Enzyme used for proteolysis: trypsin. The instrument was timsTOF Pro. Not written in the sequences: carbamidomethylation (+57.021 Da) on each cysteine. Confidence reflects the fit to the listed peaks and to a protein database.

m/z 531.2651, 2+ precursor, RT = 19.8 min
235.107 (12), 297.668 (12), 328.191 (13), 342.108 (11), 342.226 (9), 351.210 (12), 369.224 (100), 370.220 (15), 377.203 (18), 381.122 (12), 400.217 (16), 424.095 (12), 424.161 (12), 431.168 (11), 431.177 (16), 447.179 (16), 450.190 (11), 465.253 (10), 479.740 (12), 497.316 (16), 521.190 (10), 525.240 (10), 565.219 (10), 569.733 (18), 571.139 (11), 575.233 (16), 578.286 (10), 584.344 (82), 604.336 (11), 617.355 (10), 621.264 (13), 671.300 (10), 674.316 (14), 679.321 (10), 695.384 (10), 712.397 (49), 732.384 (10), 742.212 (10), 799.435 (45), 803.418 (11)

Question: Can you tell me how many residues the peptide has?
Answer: Residue count: 9.

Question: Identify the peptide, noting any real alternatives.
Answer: DFSQSKPPR
ID confidence: 99%

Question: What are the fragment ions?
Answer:
a(2)+: 235.107
y(3)-H2O+: 351.210
y(3)+: 369.224
y(7)++: 400.217
internal-FSQS: 450.190
y(8)-NH3++: 465.253
y(4)+: 497.316
b(5)+: 565.219
y(5)+: 584.344
y(6)-NH3+: 695.384
y(6)+: 712.397
y(7)+: 799.435

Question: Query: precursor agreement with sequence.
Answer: Error -13.7 ppm vs. calculated m/z 531.2724.

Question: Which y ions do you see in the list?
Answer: y3, y4, y5, y6 and y7.

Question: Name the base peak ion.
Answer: m/z 369.224, ion y(3)+, the last 3 residues (PPR), charge 1+.